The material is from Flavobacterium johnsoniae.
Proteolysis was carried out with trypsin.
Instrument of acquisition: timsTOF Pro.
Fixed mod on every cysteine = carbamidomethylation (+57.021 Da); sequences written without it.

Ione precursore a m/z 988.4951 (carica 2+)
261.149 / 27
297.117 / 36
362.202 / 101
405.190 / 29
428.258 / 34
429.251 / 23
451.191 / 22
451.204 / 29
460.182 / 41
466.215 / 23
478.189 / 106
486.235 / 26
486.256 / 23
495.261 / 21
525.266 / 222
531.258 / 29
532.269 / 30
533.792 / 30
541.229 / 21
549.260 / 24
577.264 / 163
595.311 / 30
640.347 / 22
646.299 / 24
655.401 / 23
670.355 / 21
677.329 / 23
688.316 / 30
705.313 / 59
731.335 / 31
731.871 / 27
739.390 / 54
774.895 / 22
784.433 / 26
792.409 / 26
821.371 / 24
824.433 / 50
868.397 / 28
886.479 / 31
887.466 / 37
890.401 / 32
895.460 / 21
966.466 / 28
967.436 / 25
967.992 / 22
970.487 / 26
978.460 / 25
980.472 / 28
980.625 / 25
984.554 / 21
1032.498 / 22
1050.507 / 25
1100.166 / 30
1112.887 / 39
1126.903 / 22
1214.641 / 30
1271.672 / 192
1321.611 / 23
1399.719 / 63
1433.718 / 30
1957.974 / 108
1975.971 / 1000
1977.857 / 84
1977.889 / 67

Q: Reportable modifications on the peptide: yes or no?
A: Negative.

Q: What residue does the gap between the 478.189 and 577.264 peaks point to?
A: The gap amounts to 99.075; the matching residue is valine (V) at residue mass 99.068.

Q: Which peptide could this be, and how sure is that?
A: EGQYVGAGQSLFTIYTNK
Probability: 0.99

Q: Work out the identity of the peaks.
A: 362.202: y_3, 525.266: y_4, 739.390: y_6, 886.479: y_7, 1214.641: y_10, 1271.672: y_11, 1399.719: y_13, 895.460: y_16(2+), 478.189: b_4, 577.264: b_5, 705.313: b_7, 890.401: b_9, 297.117: b_3-18, 460.182: b_4-18, 1321.611: b_13-17, 1433.718: b_14-18, 677.329: a_7, 1975.971: precursor

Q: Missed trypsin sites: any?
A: Missed cleavages: none.

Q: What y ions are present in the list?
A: y3, y4, y6, y7, y10, y11, y13 and y16.

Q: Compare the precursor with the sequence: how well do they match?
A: The mass error is +3.5 ppm, as the calculated m/z is 988.4916.

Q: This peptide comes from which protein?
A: Hypothetical lipoprotein (Fjoh_3071, A5FFD2), residues 275 to 292.